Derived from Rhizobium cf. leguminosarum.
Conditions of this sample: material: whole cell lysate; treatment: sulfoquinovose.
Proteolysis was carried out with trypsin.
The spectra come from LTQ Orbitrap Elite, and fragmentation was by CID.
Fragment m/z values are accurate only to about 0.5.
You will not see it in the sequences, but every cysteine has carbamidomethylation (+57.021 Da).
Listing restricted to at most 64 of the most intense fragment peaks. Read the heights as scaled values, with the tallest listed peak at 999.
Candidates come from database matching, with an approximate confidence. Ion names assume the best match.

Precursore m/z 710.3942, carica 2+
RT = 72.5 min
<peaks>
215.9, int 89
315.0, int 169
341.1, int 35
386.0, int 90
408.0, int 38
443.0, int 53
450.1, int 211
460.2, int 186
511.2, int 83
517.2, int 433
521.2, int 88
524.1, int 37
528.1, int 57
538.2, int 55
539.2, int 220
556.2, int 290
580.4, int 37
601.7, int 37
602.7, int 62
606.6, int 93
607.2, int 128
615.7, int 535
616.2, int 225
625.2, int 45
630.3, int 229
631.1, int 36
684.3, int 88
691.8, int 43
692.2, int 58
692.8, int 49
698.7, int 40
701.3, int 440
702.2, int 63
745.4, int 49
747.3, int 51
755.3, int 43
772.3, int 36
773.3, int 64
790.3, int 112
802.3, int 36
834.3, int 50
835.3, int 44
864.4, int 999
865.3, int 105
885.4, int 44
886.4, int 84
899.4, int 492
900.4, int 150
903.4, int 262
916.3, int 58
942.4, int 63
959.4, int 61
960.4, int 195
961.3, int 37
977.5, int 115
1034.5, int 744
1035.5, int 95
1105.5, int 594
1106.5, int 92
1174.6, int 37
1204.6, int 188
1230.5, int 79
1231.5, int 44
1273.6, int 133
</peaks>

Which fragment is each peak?
460.2 (y4); 517.2 (y5); 630.3 (y6); 864.4 (y8); 977.5 (y9); 1034.5 (y10); 1105.5 (y11); 1204.6 (y12); 602.7 (y12 2+); 215.9 (b2); 315.0 (b3); 386.0 (b4); 556.2 (b6); 790.3 (b8); 903.4 (b9); 960.4 (b10); 1174.6 (b12); 1273.6 (b13); 684.3 (y7-NH3); 959.4 (y9-H2O); 538.2 (b6-H2O); 539.2 (b6-NH3); 772.3 (b8-H2O); 773.3 (b8-NH3); 885.4 (b9-H2O); 886.4 (b9-NH3); 942.4 (b10-H2O); 528.1 (a6); 865.3 (y8 iso1); 961.3 (b10 iso1); 1035.5 (y10 iso1); 1106.5 (y11 iso1)

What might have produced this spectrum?
TNVAGIYAIGDVVK (0.99)

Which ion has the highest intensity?
The ion observed at m/z 864.4 is y8. It represents the last 8 residues (YAIGDVVK), charge 1+.